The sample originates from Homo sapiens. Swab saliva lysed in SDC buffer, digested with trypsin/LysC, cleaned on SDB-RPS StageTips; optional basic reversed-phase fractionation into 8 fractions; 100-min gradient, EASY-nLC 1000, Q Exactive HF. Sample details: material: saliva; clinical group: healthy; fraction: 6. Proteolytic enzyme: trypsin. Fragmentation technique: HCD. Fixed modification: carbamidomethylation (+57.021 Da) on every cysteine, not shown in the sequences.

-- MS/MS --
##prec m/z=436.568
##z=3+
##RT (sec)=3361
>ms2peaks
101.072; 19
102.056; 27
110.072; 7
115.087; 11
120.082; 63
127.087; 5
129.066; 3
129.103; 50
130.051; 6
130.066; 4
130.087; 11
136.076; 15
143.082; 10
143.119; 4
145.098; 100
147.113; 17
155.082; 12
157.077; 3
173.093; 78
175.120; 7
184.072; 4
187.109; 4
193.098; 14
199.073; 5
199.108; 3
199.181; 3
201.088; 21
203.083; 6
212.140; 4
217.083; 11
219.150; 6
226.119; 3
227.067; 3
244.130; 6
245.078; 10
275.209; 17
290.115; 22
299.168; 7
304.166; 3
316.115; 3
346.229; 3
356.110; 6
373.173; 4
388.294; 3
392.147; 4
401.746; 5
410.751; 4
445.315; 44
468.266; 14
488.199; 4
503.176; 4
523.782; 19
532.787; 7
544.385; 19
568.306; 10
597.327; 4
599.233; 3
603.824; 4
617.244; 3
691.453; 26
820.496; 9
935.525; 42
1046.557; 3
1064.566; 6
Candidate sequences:
  TAAEN(+0.98)EFVGLKK (confidence 0.99)
Elemental formula: C58H94N14O20 | Protein: Keratin, type II cytoskeletal 2 oral (KRT76, Q01546) | Position in protein: 281-292 | Protein's organism: Homo sapiens | Measured neutral mass: 1306.682 Da
Annotated peaks: {"immonium E": 102.06, "internal AA-CO": 115.09, "immonium F": 120.08, "y1-H2O": 129.10, "y1-NH3": 130.09, "internal AA": 143.08, "a2": 145.10, "y1": 147.11, "b2-H2O": 155.08, "b2": 173.09, "internal AE": 201.09, "internal EN(+0.98)-CO": 217.08, "b3-H2O": 226.12, "internal EN(+0.98)-H2O": 227.07, "b3": 244.13, "internal EN(+0.98)": 245.08, "y2": 275.21, "internal FVG": 304.17, "internal AEN(+0.98)": 316.12, "y6++": 346.23, "b4": 373.17, "y3": 388.29, "internal N(+0.98)EF": 392.15, "y7-H2O++": 401.75, "y7++": 410.75, "y4": 445.32, "y8++": 468.27, "b5": 488.20, "y9-H2O++": 523.78, "y9++": 532.79, "y5": 544.39, "y10++": 568.31, "b6-H2O": 599.23, "y11++": 603.82, "b6": 617.24, "y6": 691.45, "y7": 820.50, "y8": 935.53, "y9-H2O": 1046.56, "y9": 1064.57}